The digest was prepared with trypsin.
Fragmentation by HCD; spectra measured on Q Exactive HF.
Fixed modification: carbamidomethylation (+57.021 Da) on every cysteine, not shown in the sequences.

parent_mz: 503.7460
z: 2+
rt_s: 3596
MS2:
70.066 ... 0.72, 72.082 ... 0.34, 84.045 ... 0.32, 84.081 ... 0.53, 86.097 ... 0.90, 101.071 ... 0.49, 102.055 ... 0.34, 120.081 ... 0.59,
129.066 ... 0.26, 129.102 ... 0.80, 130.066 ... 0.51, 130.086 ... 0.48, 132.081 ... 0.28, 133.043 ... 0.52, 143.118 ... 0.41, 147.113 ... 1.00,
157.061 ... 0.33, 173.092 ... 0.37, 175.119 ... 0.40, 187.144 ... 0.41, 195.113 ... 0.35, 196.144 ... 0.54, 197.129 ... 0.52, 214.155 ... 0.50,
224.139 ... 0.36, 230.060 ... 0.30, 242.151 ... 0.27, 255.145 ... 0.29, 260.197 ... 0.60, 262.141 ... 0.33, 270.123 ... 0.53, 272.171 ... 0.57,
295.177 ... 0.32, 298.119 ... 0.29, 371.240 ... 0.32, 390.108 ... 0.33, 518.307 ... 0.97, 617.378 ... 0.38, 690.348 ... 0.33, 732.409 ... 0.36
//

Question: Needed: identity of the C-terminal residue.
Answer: R, that is, arginine.

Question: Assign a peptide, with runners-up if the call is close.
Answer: CNDVFVPR
Confidence: 99%

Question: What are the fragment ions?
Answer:
y4	518.307
imm. P	70.066
imm. F	120.081
y2	272.171
a1	133.043
y1	175.119
y5	617.378
y6	732.409
imm. V	72.082
b3	390.108
y3	371.240
y2-NH3	255.145

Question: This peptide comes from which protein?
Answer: Casein kinase II subunit beta (kin-10, P28548, Caenorhabditis elegans), residues 139 to 146.